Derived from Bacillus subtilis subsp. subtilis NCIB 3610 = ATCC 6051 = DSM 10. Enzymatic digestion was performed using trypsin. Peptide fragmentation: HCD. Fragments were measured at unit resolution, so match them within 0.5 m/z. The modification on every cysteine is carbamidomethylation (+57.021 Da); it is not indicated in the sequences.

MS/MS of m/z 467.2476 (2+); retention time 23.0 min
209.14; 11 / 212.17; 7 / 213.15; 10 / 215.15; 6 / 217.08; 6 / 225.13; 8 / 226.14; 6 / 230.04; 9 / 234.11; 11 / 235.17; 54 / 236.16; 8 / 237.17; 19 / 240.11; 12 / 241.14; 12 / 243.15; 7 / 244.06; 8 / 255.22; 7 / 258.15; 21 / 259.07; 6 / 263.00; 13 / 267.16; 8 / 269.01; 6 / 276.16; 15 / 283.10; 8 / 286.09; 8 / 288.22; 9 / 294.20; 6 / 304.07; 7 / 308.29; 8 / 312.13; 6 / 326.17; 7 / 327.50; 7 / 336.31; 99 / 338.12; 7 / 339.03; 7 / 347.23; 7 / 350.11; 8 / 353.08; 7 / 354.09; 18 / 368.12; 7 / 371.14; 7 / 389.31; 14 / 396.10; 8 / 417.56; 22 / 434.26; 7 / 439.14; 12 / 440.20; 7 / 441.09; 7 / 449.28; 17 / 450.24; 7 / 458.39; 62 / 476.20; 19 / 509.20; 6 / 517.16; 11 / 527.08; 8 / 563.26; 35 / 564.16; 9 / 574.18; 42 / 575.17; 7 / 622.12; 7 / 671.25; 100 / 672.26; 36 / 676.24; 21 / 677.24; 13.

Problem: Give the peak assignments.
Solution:
276.16 y2 +EK
389.31 y3 +L
476.20 y4 +S
563.26 y5 +S
676.24 y6 +L
258.15 b2 +QE
240.11 b2-H2O
241.14 b2-NH3
353.08 b3-H2O
354.09 b3-NH3
230.04 a2
458.39 precursor-H2O++
564.16 y5 iso1

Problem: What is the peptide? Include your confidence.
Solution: QELSSLEK - high

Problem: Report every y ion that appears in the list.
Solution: y2, y3, y4, y5 and y6.

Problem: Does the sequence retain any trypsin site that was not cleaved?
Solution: None were missed.

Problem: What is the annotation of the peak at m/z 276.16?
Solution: The peak at m/z 276.16 is y2: the last 2 residues (EK), charge 1+.